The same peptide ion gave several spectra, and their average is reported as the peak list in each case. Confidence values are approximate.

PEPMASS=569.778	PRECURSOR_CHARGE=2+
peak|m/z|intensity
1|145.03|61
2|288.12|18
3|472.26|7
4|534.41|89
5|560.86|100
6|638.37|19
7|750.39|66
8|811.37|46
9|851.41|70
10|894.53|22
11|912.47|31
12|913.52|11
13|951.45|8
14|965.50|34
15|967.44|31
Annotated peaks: y7 = 750.39, y8 +T = 851.41, y10 2+ +TD = 534.41, b3 +ATD = 288.12, b8 = 811.37, b9 +T = 912.47, b9-H2O = 894.53, b10-H2O = 965.50, a2 = 145.03, prec-H2O 2+ = 560.86, b9 M+1 = 913.52
Sequences that fit:
* ATDTLTHATAH | 0.99
Modifications: none; Explained intensity: 89%; Cleavages seen: 5 of 10; Source protein: Cytochrome bo(3) ubiquinol oxidase subunit 3 (cyoC, P0ABJ3); Location: 2-12; Organism: Escherichia coli

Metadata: The sample analysed here came from Escherichia coli. Peptides were fragmented with HCD. Fragment masses are of low resolution, good to about 0.5 m/z.